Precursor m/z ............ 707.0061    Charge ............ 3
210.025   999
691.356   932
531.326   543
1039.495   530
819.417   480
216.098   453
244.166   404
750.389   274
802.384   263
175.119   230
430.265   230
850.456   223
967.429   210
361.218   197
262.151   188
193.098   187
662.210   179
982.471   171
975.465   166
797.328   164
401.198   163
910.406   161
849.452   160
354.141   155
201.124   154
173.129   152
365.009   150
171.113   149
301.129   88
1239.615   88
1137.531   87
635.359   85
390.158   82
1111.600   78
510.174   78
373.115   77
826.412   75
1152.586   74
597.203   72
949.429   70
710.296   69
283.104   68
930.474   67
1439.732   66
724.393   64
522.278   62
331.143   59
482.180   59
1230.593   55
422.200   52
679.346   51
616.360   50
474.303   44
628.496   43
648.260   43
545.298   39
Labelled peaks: 175.119 -> y1; 262.151 -> y2; 361.218 -> y3; 474.303 -> y4; 531.326 -> y5; 691.356 -> y6; 819.417 -> y7; 982.471 -> y8; 1039.495 -> y9; 1152.586 -> y10; 1239.615 -> y11; 1439.732 -> y13; 171.113 -> b2; 967.429 -> b9; 1137.531 -> b11; 802.384 -> y7-17; 949.429 -> b9-18; 173.129 -> int(SL-28); 201.124 -> int(SL); 331.143 -> int(C[+57.0215]GL); 373.115 -> int(PC[+57.0215]D); 510.174 -> int(PC[+57.0215]DH); 710.296 -> int(PC[+57.0215]DHSL)
Suggested sequence: GLPC[+57.0215]DHSLSLGYQC[+57.0215]GLVSR - 99%
Modified residues: carbamidomethylation on C4 and carbamidomethylation on C14; Elemental formula: C89H143N27O29S2; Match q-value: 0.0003; From protein: Fibulin-1 (LOC106584496, A0A1S3PD14); Protein positions: 115-133; Neutral mass: 2117.996 Da; Stretches of unproven order: G1-L2, P3-H6, S7-L8

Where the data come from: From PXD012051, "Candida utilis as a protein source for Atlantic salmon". Species: Salmo salar. Experimental condition: material: blood plasma. The protease used was trypsin. Which instrument? Q Exactive.